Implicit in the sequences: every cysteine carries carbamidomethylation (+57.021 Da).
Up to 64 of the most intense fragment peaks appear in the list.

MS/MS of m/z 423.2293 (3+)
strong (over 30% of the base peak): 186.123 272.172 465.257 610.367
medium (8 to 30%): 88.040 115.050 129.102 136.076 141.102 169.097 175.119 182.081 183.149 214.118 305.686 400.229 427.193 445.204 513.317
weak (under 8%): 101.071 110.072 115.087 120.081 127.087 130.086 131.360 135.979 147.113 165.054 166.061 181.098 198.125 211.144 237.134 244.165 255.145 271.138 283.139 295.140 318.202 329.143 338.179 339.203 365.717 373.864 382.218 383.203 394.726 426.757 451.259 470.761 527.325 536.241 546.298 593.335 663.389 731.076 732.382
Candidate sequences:
1) NVDSK[GG]PLQPR, very high
Calculated mass: 1266.6680 Da
Precursor mass error: -1.6 ppm
Share of listed intensity explained: 64%
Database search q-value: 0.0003
Protein: CASP8 and FADD-like apoptosis regulator (Cflar, O35732)
Protein positions: 383-392
Protein's organism: Mus musculus
What each peak is: 88.040 -> Imm-D; 101.071 -> Imm-Q; 175.119 -> y1; 183.149 -> int(PL-28); 186.123 -> a2; 211.144 -> int(PL); 214.118 -> b2; 255.145 -> y2-17; 272.172 -> y2; 305.686 -> y5^2+; 329.143 -> b3; 339.203 -> int(PLQ); 382.218 -> y3-18; 383.203 -> y3-17; 400.229 -> y3; 426.757 -> y6^2+; 427.193 -> int(DSK[GG]-18); 445.204 -> int(DSK[GG]); 513.317 -> y4; 593.335 -> y5-17; 610.367 -> y5

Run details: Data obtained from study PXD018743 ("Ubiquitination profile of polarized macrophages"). The biological source of the sample is Mus musculus. Sample details: material: macrophages; treatment: interleukin-4; extract: K-ε-GG ubiquitin remnant peptide enrichment. Protease for the digest: trypsin. Instrument: Q Exactive; fragmentation: HCD.